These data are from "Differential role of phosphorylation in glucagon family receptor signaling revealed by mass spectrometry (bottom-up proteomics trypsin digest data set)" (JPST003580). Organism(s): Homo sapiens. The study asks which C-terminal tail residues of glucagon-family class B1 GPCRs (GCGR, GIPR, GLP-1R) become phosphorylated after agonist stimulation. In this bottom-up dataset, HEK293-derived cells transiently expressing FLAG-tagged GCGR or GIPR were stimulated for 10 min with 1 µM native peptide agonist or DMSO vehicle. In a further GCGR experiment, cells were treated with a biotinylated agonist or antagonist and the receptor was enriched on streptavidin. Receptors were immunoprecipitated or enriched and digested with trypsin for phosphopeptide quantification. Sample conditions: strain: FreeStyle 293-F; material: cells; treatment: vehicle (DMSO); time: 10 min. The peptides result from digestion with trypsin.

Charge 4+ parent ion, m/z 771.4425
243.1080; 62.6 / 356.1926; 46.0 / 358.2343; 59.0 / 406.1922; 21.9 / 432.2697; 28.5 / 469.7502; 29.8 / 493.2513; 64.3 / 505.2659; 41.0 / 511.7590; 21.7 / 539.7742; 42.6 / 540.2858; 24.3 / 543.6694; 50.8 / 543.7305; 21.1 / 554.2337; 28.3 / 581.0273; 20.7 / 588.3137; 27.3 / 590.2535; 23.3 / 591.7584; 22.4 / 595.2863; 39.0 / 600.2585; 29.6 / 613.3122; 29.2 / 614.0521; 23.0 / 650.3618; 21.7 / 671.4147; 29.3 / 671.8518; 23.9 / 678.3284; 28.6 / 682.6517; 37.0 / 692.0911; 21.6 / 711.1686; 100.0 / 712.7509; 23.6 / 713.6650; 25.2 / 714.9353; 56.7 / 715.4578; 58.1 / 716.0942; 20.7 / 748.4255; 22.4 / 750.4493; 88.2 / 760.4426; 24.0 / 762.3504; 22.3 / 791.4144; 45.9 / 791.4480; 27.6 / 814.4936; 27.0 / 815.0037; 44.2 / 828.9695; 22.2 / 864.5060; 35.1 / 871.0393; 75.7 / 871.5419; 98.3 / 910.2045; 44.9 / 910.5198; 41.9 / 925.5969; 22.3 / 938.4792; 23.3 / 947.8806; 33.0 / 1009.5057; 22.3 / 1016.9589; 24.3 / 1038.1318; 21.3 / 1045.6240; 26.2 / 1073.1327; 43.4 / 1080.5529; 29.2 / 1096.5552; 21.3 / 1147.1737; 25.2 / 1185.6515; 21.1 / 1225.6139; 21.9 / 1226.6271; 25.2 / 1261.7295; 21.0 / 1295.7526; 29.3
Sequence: [+57.0215]-NAIHANLFASFVLKASSVLVIDGLLRTR (0.70)
Neutral mass: 3081.741 Da
Annotation: 243.1080 [b2], 356.1926 [b3], 358.2343 [y6++], 432.2697 [y3], 469.7502 [b8++], 493.2513 [b4], 505.2659 [b9++], 539.7742 [b10-H2O++], 581.0273 [y16+++], 613.3122 [b11-H2O++], 614.0521 [y17+++], 671.4147 [y12++], 671.8518 [b12++], 678.3284 [b6], 682.6517 [y25++++], 692.0911 [y19+++], 714.9353 [y13++], 715.4578 [y6], 750.4493 [y14++], 791.4144 [b7], 814.4936 [y15++], 871.0393 [y16++], 871.5419 [y16++ isotope], 938.4792 [b8], 1009.5057 [b9], 1073.1327 [y20++], 1096.5552 [b10], 1225.6139 [b11-H2O], 1226.6271 [b11-H2O isotope], 1295.7526 [y24++]